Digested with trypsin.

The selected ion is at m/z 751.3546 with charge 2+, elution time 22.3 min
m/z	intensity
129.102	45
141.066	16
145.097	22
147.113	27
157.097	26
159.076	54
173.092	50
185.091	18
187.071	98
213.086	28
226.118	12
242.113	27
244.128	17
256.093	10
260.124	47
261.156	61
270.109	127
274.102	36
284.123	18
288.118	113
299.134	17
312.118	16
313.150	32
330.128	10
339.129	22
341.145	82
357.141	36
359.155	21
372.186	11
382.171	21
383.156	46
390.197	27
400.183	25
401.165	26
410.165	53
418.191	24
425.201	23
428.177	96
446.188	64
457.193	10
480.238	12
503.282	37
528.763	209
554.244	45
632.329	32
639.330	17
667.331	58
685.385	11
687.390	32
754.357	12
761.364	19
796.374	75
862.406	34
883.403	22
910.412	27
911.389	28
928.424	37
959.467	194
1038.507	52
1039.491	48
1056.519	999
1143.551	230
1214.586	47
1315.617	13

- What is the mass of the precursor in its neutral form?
  Computed: 1500.695 Da. Method: (m/z − 1.00728) × 2.

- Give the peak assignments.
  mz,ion
147.113,y(1) +K
261.156,y(2) +N
390.197,y(3) +E
503.282,y(4) +I
632.329,y(5) +E
761.364,y(6) +E
862.406,y(7) +T
959.467,y(8) +P
480.238,y(8)++
1056.519,y(9) +P
528.763,y(9)++
1143.551,y(10) +S
1214.586,y(11) +A
187.071,b(2) +GE
288.118,b(3) +T
359.155,b(4) +A
446.188,b(5) +S
129.102,y(1)-H2O
244.128,y(2)-NH3
372.186,y(3)-H2O
1038.507,y(9)-H2O
1039.491,y(9)-NH3
270.109,b(3)-H2O
341.145,b(4)-H2O
428.177,b(5)-H2O
159.076,a(2)
260.124,a(3)
418.191,a(5)
145.097,internal TA-CO
157.097,internal SP-CO
173.092,internal TA
185.091,internal SP
425.201,internal PPTE
457.193,internal PTEE
554.244,internal PPTEE
667.331,internal PPTEEI

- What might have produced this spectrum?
  GETASPPTEEIENK, probability 0.99

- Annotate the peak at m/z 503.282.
  m/z 503.282 is labelled y(4), which refers to the last 4 residues (IENK), charge 1+.

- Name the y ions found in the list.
  y1, y2, y3, y4, y5, y6, y7, y8, y9, y10 and y11.